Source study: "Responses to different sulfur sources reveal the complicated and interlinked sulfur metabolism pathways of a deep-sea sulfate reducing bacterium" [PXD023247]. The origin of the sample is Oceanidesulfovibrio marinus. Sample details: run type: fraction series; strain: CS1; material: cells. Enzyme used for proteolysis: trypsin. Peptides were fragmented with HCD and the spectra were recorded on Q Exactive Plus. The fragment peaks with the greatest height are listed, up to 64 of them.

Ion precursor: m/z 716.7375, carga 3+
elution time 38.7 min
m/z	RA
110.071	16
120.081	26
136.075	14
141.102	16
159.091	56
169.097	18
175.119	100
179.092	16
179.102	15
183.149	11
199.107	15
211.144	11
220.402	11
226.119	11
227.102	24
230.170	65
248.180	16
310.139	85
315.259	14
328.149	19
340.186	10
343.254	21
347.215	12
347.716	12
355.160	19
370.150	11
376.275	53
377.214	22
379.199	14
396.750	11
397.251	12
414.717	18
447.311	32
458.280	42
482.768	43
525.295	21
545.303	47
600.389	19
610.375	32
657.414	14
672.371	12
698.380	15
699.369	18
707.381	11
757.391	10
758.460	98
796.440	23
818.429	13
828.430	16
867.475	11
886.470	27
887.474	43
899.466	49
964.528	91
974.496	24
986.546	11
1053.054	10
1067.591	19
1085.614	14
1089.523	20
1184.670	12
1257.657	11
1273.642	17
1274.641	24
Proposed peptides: {"[TMT6plex]-SIGIGTPETVPAGQ[Deamidated]YAK[TMT6plex]": "fairly confident, 95%"}
Molecular formula: C91[13C]8H160N20[15N]2O30 | Monoisotopic mass: 2147.1880 Da | Error: +1.3 ppm
Peak identities: 136.075 immonium Y; 226.119 int(PAG); 230.170 intact tag; 310.139 int(TPE-H2O); 328.149 int(TPE); 355.160 int(PAGQ[Deamidated]); 376.275 y1; 447.311 y2; 482.768 y7^2+; 600.389 b4; 610.375 y3; 657.414 b5; 758.460 b6; 796.440 y5; 867.475 y6; 964.528 y7; 1067.591 b9-H2O; 1184.670 b10